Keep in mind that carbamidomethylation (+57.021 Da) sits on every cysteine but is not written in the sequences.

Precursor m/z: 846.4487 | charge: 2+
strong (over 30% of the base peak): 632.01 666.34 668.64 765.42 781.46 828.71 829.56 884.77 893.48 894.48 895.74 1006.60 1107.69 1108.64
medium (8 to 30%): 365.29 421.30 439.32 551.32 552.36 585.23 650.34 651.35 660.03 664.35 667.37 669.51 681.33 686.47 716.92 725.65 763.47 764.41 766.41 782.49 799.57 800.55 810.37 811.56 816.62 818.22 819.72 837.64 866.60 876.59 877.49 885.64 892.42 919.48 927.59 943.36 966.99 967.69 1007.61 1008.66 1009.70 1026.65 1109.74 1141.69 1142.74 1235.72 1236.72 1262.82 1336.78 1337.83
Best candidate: ELLTQTIQVDWAFK
Estimated confidence: 0.99
Runners-up: -
Chemical formula: C79H122N18O23 | Monoisotopic mass: 1690.8930 Da | Species: Chlamydomonas reinhardtii | Measured neutral mass: 1690.883 Da | Residues whose order the peaks leave open: E1-L2, A12-K14
Interpreted peaks:
ion	m/z
y7	893.48
y9	1107.69
y7 M+1	894.48
y5	666.34
y6	765.42
y9 M+1	1108.64
y8	1006.60
b7-H2O	781.46
y10	1235.72
y10 M+1	1236.72
y4	551.32
y5 M+1	667.37
y12^2+	725.65
y11	1336.78
y6 M+1	766.41
b9	1026.65
prec-H2O^2+	837.64
b7	799.57
b10	1141.69
b4-H2O	439.32
y3	365.29
y4 M+1	552.36
b8	927.59
b7 M+1	800.55
b5	585.23
b10 M+1	1142.74
b6	686.47

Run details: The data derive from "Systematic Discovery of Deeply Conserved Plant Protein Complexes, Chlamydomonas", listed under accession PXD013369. The sample was prepared from Chlamydomonas reinhardtii. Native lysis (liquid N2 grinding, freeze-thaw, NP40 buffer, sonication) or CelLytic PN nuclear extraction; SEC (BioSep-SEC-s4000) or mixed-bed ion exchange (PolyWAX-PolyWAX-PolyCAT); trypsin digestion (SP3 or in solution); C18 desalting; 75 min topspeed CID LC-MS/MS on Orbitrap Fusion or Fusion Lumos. Experimental condition: run type: fraction series; strain: UTEX 2337 (cell wall-less); material: whole cells; extract: nuclear extract (CelLytic PN kit); method: size exclusion fractionation (BioSep-SEC-s4000), Orbitrap Fusion; fraction: 34. Protease for the digest: trypsin. Low-resolution MS/MS; allow 0.5 m/z on fragment masses.